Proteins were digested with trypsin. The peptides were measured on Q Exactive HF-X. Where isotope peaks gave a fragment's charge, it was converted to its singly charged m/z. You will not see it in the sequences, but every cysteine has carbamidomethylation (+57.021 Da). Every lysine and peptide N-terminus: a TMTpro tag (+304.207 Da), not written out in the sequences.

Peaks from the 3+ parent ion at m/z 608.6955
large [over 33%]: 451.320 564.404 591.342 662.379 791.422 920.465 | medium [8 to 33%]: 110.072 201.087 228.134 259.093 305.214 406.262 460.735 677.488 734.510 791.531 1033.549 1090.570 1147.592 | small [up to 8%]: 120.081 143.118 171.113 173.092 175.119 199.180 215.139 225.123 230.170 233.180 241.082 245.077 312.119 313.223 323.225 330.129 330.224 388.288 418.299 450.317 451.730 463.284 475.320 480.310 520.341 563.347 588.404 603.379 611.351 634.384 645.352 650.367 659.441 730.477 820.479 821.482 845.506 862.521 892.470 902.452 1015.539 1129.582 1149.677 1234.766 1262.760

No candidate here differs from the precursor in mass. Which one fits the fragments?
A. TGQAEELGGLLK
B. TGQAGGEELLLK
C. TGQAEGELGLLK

Pick A, TGQAEELGGLLK. Per candidate, the matched b and y ions number 14 for A, 8 for B and 11 for C.

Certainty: confident, 99%
Fragment ions:
ion	m/z
y1	451.32
y2	564.40
y3	677.49
y4	734.51
y5	791.53
b1	406.26
b2	463.28
b3	591.34
b4	662.38
b5	791.42
b6	920.47
b7	1033.55
b8	1090.57
b9	1147.59
b4-NH3	645.35
b6-H2O	902.45
b7-H2O	1015.54
b9-H2O	1129.58
a3	563.35
a4	634.38
a6	892.47
internal LG-CO	143.12
internal LG	171.11
internal AE-CO	173.09
internal AE	201.09
internal LGG	228.13
internal EE-H2O	241.08
internal EE	259.09
internal AEE-H2O	312.12
internal AEE	330.13
tag ion	305.21